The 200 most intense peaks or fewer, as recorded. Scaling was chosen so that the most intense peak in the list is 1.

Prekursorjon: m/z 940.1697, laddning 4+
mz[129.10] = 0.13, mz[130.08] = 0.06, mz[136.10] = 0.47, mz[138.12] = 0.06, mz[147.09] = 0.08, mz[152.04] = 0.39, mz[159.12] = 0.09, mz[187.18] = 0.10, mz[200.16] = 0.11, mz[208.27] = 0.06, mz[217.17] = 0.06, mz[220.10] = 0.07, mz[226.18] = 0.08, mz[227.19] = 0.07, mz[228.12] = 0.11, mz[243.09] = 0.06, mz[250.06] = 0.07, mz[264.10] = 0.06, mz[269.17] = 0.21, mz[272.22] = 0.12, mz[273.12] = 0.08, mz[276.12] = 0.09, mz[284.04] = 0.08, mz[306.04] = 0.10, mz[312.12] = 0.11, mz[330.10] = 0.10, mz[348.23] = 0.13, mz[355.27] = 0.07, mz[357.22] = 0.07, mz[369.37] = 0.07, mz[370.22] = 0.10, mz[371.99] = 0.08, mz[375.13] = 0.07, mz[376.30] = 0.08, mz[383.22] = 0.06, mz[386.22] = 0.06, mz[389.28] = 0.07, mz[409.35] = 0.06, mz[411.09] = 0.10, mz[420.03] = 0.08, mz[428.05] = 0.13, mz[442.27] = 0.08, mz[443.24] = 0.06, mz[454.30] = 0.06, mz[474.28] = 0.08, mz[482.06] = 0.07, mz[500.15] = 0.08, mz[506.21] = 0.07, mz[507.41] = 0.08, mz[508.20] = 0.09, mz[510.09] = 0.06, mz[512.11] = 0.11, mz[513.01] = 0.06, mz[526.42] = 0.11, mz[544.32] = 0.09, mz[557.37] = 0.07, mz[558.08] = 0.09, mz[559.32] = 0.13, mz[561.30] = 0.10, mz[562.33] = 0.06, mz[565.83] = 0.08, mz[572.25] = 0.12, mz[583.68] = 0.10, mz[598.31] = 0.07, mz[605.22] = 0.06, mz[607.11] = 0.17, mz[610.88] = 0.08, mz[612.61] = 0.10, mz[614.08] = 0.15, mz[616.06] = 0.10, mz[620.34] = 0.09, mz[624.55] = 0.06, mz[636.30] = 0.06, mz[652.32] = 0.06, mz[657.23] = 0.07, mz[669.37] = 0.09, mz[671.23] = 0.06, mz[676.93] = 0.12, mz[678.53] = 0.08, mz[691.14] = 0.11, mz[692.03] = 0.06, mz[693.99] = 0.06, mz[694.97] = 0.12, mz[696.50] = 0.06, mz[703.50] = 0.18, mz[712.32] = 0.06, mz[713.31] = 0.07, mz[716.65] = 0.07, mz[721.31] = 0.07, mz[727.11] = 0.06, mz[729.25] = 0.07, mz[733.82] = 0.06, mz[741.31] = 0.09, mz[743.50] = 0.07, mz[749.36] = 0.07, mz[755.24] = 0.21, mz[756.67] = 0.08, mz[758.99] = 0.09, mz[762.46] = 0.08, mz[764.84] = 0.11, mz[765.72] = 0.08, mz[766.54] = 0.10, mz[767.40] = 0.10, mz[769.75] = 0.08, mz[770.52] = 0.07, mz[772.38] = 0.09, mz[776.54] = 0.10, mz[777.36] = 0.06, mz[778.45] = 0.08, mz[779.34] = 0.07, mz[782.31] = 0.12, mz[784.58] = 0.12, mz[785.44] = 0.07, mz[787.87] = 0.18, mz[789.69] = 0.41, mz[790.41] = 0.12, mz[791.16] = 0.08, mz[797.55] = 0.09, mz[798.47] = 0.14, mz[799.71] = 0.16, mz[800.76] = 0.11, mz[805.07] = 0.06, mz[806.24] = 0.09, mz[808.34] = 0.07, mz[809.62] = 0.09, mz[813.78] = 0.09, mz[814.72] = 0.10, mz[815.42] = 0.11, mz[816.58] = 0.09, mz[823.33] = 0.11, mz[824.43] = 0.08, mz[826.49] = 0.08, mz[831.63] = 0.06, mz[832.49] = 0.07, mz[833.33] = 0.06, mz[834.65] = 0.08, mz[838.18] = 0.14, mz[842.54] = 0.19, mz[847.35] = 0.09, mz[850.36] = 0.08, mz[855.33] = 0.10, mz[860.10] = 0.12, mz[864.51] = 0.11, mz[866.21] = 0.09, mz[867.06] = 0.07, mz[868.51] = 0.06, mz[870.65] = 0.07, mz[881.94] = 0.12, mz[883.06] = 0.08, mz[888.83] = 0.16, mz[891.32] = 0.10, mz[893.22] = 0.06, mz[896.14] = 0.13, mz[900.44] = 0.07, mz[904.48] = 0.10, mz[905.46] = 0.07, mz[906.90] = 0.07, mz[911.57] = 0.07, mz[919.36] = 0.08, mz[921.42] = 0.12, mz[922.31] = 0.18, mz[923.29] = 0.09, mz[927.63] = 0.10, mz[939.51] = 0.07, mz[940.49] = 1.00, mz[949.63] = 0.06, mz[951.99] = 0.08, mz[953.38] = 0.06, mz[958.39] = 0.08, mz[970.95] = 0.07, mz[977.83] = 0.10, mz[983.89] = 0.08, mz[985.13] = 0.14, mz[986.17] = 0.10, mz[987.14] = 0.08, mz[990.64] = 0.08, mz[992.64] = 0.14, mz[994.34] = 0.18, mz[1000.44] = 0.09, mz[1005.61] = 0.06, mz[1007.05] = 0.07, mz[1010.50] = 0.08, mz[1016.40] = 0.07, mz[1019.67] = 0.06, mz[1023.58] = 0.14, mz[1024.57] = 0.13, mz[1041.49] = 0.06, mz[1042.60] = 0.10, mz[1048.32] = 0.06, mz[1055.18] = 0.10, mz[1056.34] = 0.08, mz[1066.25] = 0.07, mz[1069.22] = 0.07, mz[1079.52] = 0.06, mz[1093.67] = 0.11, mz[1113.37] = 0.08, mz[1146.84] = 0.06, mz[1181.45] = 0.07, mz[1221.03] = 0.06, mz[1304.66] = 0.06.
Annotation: 269.17 y2 | 507.41 y4 | 703.50 y6 | 927.63 y8 | 200.16 b2 | 526.42 b5 | 607.11 b12++ | 755.24 b15++ | 1023.58 y10-H3PO4 | 789.69 b16-H3PO4++ | 838.18 b17-H3PO4++ | 370.22 y3 or b4
Top candidate: AQGIRPRPPPAAPAQS[Phospho]PPQS[Phospho]PAHS[Phospho]PPGS[Phospho]PVHTHI (99%)
Calculated mass: 3756.6518 Da
Error: -0.6 ppm
Protein match: Copine-5 (Cpne5, Q8JZW4)
Position in protein: 560-593
Observed mass: 3756.650 Da

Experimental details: The biological source of the sample is Mus musculus. Instrument used: Orbitrap Fusion Lumos. MS2 resolution: low (0.5 m/z tolerance).